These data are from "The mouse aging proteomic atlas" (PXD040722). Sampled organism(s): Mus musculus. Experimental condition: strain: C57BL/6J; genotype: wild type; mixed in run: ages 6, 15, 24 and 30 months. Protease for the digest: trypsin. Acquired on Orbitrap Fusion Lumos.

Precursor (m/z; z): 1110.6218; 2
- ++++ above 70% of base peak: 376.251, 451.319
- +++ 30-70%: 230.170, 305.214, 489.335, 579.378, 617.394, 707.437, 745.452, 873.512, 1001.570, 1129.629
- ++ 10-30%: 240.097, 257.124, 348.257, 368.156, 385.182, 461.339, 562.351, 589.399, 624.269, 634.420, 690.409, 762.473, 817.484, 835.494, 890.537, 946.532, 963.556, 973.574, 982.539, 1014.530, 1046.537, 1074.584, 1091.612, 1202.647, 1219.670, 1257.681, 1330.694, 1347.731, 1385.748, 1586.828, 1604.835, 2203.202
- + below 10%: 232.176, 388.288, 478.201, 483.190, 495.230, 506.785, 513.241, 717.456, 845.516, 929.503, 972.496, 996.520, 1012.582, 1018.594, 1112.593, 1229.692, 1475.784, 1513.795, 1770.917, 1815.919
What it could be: {"[TMTpro]-ALQQQQQQQQQQK[TMTpro]": 0.99}
Molecular formula: C81[13C]14H160N26[15N]4O30; Calculated mass: 2219.2268 Da; Mass error: +1.0 ppm; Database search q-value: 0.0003; Residues whose order the peaks leave open: none
Labelled peaks:
257.124: int(QQ)
305.214: cleaved tag
348.257: a1
376.251: b1
385.182: int(QQQ)
451.319: y1
461.339: a2
489.335: b2
513.241: int(QQQQ)
562.351: y2-NH3
579.378: y2
589.399: a3
617.394: b3
690.409: y3-NH3
707.437: y3
717.456: a4
745.452: b4
817.484: y4-H2O
835.494: y4
845.516: a5
873.512: b5
946.532: y5-NH3
963.556: y5
973.574: a6
1001.570: b6
1074.584: y6-NH3
1091.612: y6
1112.593: b7-NH3
1129.629: b7
1202.647: y7-NH3
1219.670: y7
1229.692: a8
1257.681: b8
1330.694: y8-NH3
1347.731: y8
1385.748: b9
1475.784: y9
1513.795: b10
1586.828: y10-NH3